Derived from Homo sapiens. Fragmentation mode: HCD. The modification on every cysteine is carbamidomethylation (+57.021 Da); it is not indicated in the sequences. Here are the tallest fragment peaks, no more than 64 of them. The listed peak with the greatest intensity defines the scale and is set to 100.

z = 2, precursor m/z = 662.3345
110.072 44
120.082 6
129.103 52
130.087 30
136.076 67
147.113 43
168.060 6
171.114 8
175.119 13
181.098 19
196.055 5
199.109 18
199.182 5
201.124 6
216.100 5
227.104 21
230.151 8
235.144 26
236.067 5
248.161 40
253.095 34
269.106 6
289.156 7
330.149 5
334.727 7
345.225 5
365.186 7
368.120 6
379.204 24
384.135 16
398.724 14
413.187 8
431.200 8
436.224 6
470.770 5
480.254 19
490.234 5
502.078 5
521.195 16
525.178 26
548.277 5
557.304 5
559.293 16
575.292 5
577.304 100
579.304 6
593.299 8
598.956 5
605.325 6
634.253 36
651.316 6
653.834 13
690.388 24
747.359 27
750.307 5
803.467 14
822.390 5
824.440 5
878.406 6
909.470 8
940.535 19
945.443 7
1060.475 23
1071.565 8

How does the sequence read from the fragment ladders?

The precursor sits at m/z 662.3345 with charge 2+, so the neutral mass is 1322.654 Da.

Start at 19.018 (water plus a proton) and follow the y series from the C-terminus:
y1 147.113: +128.095 = K
y2 248.161: +101.048 = T
y3 379.204: +131.043 = M
y4 480.254: +101.050 = T
y5 577.304: +97.050 = P
y6 690.388: +113.084 = L/I
y7 803.467: +113.079 = L/I
y8 940.535: +137.068 = H
y9 1071.565: +131.030 = M
Step from the last y ion to MH+: 252.10 = maybe D + H; order not shown

The b series is read from the N-terminus and starts from a proton (1.007):
b2 253.095: +252.088 = maybe D + H; order not shown
b3 384.135: +131.040 = M
b4 521.195: +137.060 = H
b6 747.359: +226.164 = perhaps L/I + L/I

Result: {252.088}MHLLPTMTK, incomplete where a mass is shown. Each L may be isoleucine.

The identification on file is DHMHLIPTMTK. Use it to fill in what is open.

The gap of 252.088 is DH, calculated 252.086.
Calculated mass 1322.648 Da; observed 1322.654 Da.

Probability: 0.99
Identified fragments: imm(H) (110.07), y1-H2O (129.10), y1-NH3 (130.09), y1 (147.11), int(PT-CO) (171.11), int(PT-H2O) (181.10), int(PT) (199.11), y2-H2O (230.15), y2 (248.16), b2 (253.10), int(HM) (269.11), y5²⁺ (289.16), int(PTM) (330.15), y3 (379.20), b3 (384.14), int(PTMT) (431.20), y8²⁺ (470.77), y4 (480.25), b4 (521.20), y5-H2O (559.29), y5 (577.30), y6 (690.39), b6 (747.36), y7 (803.47), y8 (940.54), y9 (1071.57)